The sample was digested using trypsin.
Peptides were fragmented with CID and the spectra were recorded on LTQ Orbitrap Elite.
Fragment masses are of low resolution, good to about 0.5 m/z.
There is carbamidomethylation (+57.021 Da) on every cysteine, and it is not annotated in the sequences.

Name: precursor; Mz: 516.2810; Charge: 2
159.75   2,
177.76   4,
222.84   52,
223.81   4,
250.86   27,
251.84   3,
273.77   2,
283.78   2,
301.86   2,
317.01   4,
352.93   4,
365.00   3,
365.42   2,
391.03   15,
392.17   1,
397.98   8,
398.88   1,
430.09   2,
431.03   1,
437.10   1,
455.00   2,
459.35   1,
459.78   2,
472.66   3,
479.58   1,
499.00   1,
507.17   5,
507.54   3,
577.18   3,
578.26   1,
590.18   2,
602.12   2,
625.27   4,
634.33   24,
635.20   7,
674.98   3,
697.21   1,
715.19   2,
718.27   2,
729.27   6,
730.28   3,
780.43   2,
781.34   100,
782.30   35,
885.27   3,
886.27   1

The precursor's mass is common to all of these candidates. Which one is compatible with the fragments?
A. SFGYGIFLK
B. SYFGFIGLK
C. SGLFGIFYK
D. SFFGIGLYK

B (SYFGFIGLK). b and y ion matches: 6 for A, 13 for B, 2 for C and 3 for D.

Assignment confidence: confident
Peak labels: 317.01 [y3], 430.09 [y4], 577.18 [y5], 634.33 [y6], 781.34 [y7], 391.03 [y7++], 472.66 [y8++], 250.86 [b2], 397.98 [b3], 455.00 [b4], 602.12 [b5], 715.19 [b6], 885.27 [b8], 222.84 [a2], 507.17 [p-H2O++], 398.88 [b3 isotope], 578.26 [y5 isotope], 635.20 [y6 isotope], 782.30 [y7 isotope], 886.27 [b8 isotope]